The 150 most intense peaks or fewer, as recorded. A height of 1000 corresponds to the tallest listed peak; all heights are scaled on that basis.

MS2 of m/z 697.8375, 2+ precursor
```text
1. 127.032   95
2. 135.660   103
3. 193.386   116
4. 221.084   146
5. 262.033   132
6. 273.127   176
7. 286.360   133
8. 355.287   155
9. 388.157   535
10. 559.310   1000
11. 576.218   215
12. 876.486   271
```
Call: [Formyl]-MLDMGFIPSVEK
Chance of being right: 0.40
Other candidates: anything else - 0.60
Observed mass: 1393.660 Da
Identified fragments:
mz,ion
559.310,y5
876.486,y8 +GFI
273.127,b2 +[Formyl]-ML
388.157,b3 +D
576.218,b5 +MG

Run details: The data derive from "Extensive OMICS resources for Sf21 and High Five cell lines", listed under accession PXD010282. The study covers Spodoptera frugiperda and Trichoplusia ni. Sample details: strain: High Five; material: cells; extract: tryptic peptides, high pH reversed-phase prefractionated; method: MaxQuant Andromeda peak list, HCD FTMS. Digested with trypsin. Fragments with a clear isotope pattern were recalculated as singly charged ions.